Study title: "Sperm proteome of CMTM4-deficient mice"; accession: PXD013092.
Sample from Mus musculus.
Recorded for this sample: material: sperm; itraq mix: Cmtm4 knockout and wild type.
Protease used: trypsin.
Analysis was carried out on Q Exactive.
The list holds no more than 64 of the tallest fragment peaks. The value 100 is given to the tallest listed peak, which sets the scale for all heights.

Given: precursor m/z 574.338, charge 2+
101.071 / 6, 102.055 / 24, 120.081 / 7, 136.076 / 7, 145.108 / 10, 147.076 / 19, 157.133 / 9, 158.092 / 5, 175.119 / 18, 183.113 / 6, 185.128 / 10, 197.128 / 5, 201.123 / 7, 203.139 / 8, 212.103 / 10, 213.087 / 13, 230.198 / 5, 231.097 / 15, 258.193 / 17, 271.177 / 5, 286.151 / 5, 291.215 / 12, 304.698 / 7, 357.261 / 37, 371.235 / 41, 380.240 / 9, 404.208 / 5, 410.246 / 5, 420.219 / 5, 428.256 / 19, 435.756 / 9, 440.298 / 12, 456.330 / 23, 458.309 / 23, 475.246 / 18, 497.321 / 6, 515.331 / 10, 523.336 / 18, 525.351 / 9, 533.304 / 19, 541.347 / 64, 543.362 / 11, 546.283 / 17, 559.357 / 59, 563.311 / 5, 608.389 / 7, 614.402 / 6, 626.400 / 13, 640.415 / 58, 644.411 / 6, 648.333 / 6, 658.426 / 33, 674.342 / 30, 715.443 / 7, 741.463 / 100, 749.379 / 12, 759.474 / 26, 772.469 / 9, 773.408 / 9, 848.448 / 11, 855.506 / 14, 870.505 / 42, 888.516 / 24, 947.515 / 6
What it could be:
- (itraq4)-LVTTVTEIAG	99%
Molecular formula: C48[13C]3H90N11[15N]O17; Calculated mass: 1146.6618 Da; Share of listed intensity explained: 58%; Bond coverage: 8 of 9; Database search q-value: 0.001; Source protein: Adenylyl cyclase-associated protein 1 (Cap1, P40124); Species: Mus musculus
Identified fragments:
147.076  y2
258.193  b1
357.261  b2
458.309  b3
559.357  b4
658.426  b5
759.474  b6
888.516  b7
773.408  y8-H2O
440.298  b3-H2O
541.347  b4-H2O
640.415  b5-H2O
741.463  b6-H2O
870.505  b7-H2O
230.198  a1
157.133  internal-IA-CO
183.113  internal-VT-H2O
185.128  internal-IA
201.123  internal-VT
213.087  internal-TE-H2O
231.097  internal-TE
102.055  immonium E
145.108  intact tag